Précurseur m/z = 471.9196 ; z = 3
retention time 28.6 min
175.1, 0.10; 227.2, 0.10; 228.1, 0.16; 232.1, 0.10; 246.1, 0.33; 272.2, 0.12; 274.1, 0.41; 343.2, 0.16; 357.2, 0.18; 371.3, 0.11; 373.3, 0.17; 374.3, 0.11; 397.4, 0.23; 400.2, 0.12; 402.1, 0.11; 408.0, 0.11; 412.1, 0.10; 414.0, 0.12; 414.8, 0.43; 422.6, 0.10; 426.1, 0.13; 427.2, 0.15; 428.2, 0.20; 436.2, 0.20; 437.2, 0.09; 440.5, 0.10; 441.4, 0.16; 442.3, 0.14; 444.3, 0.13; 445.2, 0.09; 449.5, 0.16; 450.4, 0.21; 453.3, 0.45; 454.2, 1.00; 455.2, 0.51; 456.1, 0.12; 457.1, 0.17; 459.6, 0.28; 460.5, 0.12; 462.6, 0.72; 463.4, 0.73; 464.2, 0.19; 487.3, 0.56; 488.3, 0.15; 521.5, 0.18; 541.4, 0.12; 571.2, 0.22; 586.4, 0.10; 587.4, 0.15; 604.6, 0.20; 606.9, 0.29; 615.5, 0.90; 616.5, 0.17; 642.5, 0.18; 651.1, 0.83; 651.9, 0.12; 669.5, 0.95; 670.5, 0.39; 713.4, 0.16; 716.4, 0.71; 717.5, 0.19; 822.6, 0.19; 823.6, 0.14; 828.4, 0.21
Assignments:
175.1,y(1)+ +R
274.1,y(2)+ +V
373.3,y(3)+ +V
487.3,y(4)+ +N
586.4,y(5)+ +V
615.5,y(11)++
651.1,y(12)++ +A
713.4,b(7)+
357.2,b(7)++
828.4,b(8)+ +D
414.8,b(8)++
521.5,b(10)++ +VN
272.2,a(3)+
488.3,y(4)+ isotope
Peptide matches:
#1 IADREGADVNVVR: 0.99
Mods: none | Formula: C58H100N20O21 | Calculated mass: 1412.7372 Da | Precursor mass error: -0.2 ppm | Explained intensity: 27% | Cleavages seen: 8 of 12 | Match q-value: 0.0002 | Source protein: HD domain-containing protein (FQA18_16335, A0A558G785) | Residues: 64-76 | Residues whose order the peaks leave open: D3-A7

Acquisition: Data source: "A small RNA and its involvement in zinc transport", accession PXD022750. The sample is from Haloferax volcanii. The study characterises the small RNA s479 of the halophilic archaeon Haloferax volcanii by comparing a s479 deletion strain with the wild type. Triplicate cultures of each strain were split into cytosolic and membrane fractions, and each fraction was analysed by label-free GeLC-MS/MS to find proteins under s479 control. Sample details: strain: H66; genotype: wild type; material: cells; extract: cytosolic fraction; medium: Hv-Ca medium with uracil; time: exponential phase (OD650 0.6-0.74). Protease: trypsin. Mass spectrometer LTQ Orbitrap Velos, fragmentation CID. The fragment scans are low resolution (about ±0.5 m/z).